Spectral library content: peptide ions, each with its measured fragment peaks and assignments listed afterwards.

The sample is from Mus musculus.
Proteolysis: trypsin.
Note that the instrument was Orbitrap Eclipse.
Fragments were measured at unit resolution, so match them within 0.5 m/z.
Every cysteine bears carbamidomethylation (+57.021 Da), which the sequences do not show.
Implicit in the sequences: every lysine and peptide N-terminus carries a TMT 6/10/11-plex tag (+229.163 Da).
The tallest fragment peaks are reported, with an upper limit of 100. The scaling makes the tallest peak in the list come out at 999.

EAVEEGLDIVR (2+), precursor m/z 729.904
201.10 91
202.03 18
211.04 11
213.21 64
214.33 24
228.37 12
229.17 77
230.28 517
241.17 36
248.24 77
249.17 24
257.14 122 y2-NH3
258.20 42
274.21 83 y2
286.20 101
300.15 38
316.24 38
331.21 262 a1
359.20 468 b1
370.26 47 y3-NH3
387.35 837 y3
394.35 61
397.15 63
402.38 127 a2
415.30 69
422.81 82
429.26 36
430.28 405 b2
485.28 70 y4-NH3
501.32 88 a3
502.31 60 y4
526.14 35
528.23 38
529.39 301 b3
537.44 46
544.16 47
555.26 19
579.12 21
612.02 24
615.43 28 y5
627.67 22
630.42 62 a4
643.46 27
655.39 27 y6-NH3
658.45 391 b4
672.52 290 y6
708.01 19
720.75 90 precursor-H2O^2+
721.37 17
732.35 18
759.47 84
783.40 24 y7-H2O
784.33 25 y7-NH3
787.32 257 b5
788.15 46 b5 isotope
801.41 202 y7
802.22 59 y7 isotope
826.43 55 b6-H2O
840.67 15
844.41 326 b6
845.19 43
912.43 18 y8-H2O
915.46 15
916.52 25
918.52 19
929.55 44 a7
930.47 117 y8
931.52 17 y8 isotope
957.46 131 b7
974.44 25
975.95 11
1000.45 10
1029.70 174 y9
1031.48 21
1054.50 19 b8-H2O
1072.52 999 b8
1073.58 84 b8 isotope
1074.43 25
1100.59 381 y10
1101.46 35 y10 isotope
1102.43 14
1144.64 10
1157.53 27
1167.85 10
1185.66 101 b9
1211.70 32
1229.62 147
1230.79 20
1283.69 68
1284.69 72 b10
1300.64 209
1301.63 567
1302.61 233
1303.61 335
1304.64 318
1305.66 69
P(correct): 99%

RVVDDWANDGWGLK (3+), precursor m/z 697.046
201.16 14
213.18 15
215.07 19
216.10 29
221.07 16
227.05 16
229.31 36
230.14 249
231.04 44
241.13 17
244.11 27
245.12 15
248.19 25
249.07 13
270.12 32
279.07 37
301.22 62
302.10 24
313.16 35
314.29 60
350.36 352 b4^2+
371.93 137
376.21 353 y1
377.28 92 y1 isotope
386.28 60 b1
398.84 69
407.28 56
407.98 999 b5^2+
457.37 33 a2
468.44 55
469.43 27
486.98 46
489.36 163 y2
490.32 47 y2 isotope
501.07 271 b6^2+ or y7-H2O^2+
522.47 100
536.57 171 b7^2+ or y8-H2O^2+
545.10 65
546.32 707 y3
547.36 232 y3 isotope
593.14 79
593.85 113
598.41 40
602.01 70
626.40 84
642.43 66
651.17 411 b9^2+
679.19 66
679.98 128
682.37 54 b4-NH3
691.66 92
699.41 137 b4
732.51 103 y4
733.59 42 y4 isotope
750.11 74
758.94 75
789.50 215 y5
790.43 116 y5 isotope
797.30 105
798.32 49
814.42 182 b5
815.36 113 b5 isotope
886.37 13
897.59 14
904.48 77 y6
905.60 53 y6 isotope
914.54 20
958.16 36
966.74 35
967.77 50
968.47 19
984.40 20
1000.59 71 b6
1001.49 56
1018.51 88 y7
1019.52 43 y7 isotope
1043.63 43
1071.47 65
1072.54 32
1073.61 26
1089.62 33 y8
1090.48 15 y8 isotope
1144.47 17
1146.53 14
1157.57 14
1185.56 19 b8
1186.58 19
1202.61 12
1203.77 14
1259.55 12
1275.73 29 y9
1276.87 28 y9 isotope
1300.62 33 b9
1301.51 28 b9 isotope
1302.53 24
1340.60 15
1341.70 21
1357.64 78 b10
1358.53 47 b10 isotope
1359.54 28
P(correct): 99%

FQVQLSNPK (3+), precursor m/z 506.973
201.19 17
202.05 17
214.19 12
225.14 23
226.01 13
228.19 38
229.23 15
230.20 221
231.09 28
237.19 195 y2^2+
237.97 24
239.18 54
242.23 52
248.24 162
249.14 10
253.17 92 b2^2+
277.24 256
291.67 54
302.76 67
305.84 142
333.04 110
334.21 73
347.38 155
356.29 123
376.28 347 y1
377.26 177
389.77 85
394.23 93 y5^2+
445.30 33
473.31 999 y2
474.42 147 y2 isotope
477.45 57
485.71 75
527.28 105
548.31 105
576.37 119 a3
587.39 120 y3
588.48 42 y3 isotope
598.14 38
604.35 497 b3
605.36 104 b3 isotope
610.30 28
621.40 59
674.43 145 y4
675.34 32 y4 isotope
678.46 29
685.41 35
695.38 130
696.46 42
704.49 63
732.41 504 b4
733.50 151 b4 isotope
770.33 18
787.41 44 y5
788.49 16 y5 isotope
791.39 39
808.44 38
817.52 19
845.57 69 b5
846.54 23 b5 isotope
914.54 49 b6-H2O
915.43 24 b6-H2O isotope
931.45 10
932.54 49 b6
933.56 10 b6 isotope
949.65 14
1046.65 19 b7
P(correct): 99%

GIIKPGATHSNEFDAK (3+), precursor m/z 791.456
202.18 28
218.36 38
219.30 17
222.43 27
225.15 45
229.25 29
230.24 999
231.24 164
239.11 53
240.17 13
243.26 16
248.09 14
259.19 68 a1
287.24 274 b1
288.24 26
290.24 29
293.19 40
313.26 39
331.21 73
372.33 221 a2
373.30 64
376.29 208 y1
386.29 112
400.35 356 b2
421.90 73
436.14 309 b4^2+
447.37 616 y2
448.33 167 y2 isotope
455.35 64
485.40 88 a3
513.24 314 b3 or b6^2+
514.45 96
530.52 155
534.45 186
548.42 146 b7^2+
562.38 185 y3
563.27 72 y3 isotope
585.08 127
588.84 55 y8^2+
599.06 57
599.97 49
612.72 61
653.48 106
654.69 45
667.42 139 b9^2+
697.07 76
709.33 167 y4
711.28 83 b10^2+
712.44 62
713.51 168
716.48 143
717.54 63
768.21 96 b11^2+
768.97 75
776.87 63
785.81 96 precursor-H2O^3+
793.51 71
832.63 99 b12^2+
839.33 58
842.58 108
867.41 52
870.63 146 b4
871.57 101 b4 isotope
883.71 50
921.52 48
941.51 62
952.49 100 y6
953.41 40 y6 isotope
954.80 56
963.72 199 b14^2+
964.81 33
1021.53 58 y7-H2O
1022.38 47 y7-H2O isotope
1039.44 198 y7
1040.40 96 y7 isotope
1041.57 55
1056.43 66
1067.74 59 a7
1095.73 58 b7
1099.30 79
1100.75 57
1108.28 240
1109.81 184
1152.82 33
1158.65 37
1176.70 48 y8
1177.60 75
1178.53 37
1196.96 45
1220.26 23
1277.42 23
1278.56 13
1286.42 14
1327.43 32
1328.80 21
1333.70 38
1345.61 37
1346.47 20
1348.50 50
1350.66 22
P(correct): 99%

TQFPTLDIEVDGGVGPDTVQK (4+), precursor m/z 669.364
201.09 252
202.11 66
209.16 46
211.23 54
212.04 36
213.14 101
214.13 34
215.15 83
219.18 40
223.21 57
226.05 34
227.08 35
229.15 196
230.22 492 b2^2+
231.24 78
233.23 58
240.19 46
243.10 109
244.06 134
245.05 44
247.18 250
248.20 567
249.02 49
265.11 148
275.13 428
276.14 308
286.22 137
301.22 147
343.40 163
353.16 203
376.27 585 y1
377.14 182 y1 isotope
377.87 298
404.19 316
405.16 456
427.29 302
428.24 165
441.99 256
458.31 166
459.23 435 b2
487.31 398 y7^2+ or y2-NH3
504.46 999 y2
505.35 248 y2 isotope
508.34 117
512.23 112
516.97 105
574.18 111
576.39 172
578.41 207 a3
603.46 264 y3
605.16 144
606.38 849 b3
607.43 280 b3 isotope
647.42 240
648.49 133
651.48 123 y11^2+
671.42 96
699.37 116
704.37 220 y4
717.08 96
736.63 93
754.44 87
770.33 269
784.50 148
786.52 202 b5-H2O
804.39 274 b5
805.32 151 b5 isotope
819.48 83 y5
841.51 86
867.56 76
883.51 102
889.44 133
916.46 215 y6
917.31 230
918.32 69
926.44 78
973.54 251 y7
974.47 242
975.45 107
1012.58 73
1013.44 87
1032.56 802 b7
1033.53 435 b7 isotope
1034.52 131
1035.33 53
1072.65 37 y8
1090.69 35
1094.74 40
1111.67 192 y9-H2O
1112.40 47
1125.61 53
1145.57 75 b8
1146.49 52 b8 isotope
1147.76 40
1165.10 36
1181.78 33
1183.58 38
1224.72 173
1274.66 60 b9
1275.56 75
P(correct): 99%